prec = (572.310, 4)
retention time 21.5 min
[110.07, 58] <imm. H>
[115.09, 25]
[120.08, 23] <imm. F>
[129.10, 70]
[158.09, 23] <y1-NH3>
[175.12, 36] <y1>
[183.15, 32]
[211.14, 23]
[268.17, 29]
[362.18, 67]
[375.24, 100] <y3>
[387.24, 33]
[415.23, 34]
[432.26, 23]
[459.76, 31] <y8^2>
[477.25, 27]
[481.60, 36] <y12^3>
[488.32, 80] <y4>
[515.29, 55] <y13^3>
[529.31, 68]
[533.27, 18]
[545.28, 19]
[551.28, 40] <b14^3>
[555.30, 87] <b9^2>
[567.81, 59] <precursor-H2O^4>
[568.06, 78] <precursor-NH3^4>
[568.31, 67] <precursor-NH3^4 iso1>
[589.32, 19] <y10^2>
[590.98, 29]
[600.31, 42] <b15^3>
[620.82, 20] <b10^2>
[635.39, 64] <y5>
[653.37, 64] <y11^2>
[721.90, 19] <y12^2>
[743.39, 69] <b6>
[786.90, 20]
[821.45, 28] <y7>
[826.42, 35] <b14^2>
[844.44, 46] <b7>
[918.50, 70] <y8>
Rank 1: INRVMETHKMKPGEFISLR
How sure: very strong, 99%
Intensity explained: 71%
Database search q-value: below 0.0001
Taxon: Akkermansia muciniphila
Measured neutral mass: 2285.211 Da
Order taken from the database: I1-E6, G13-E14, S17-L18

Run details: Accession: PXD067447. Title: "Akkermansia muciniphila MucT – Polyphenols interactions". Sample species: Akkermansia muciniphila ATCC BAA-835. Sample conditions: strain: MucT (ATCC BAA-835); material: cells; medium: basal medium; treatment: vehicle control; time: 12 h. Proteolysis: trypsin. Acquisition: HCD on Orbitrap Exploris 480.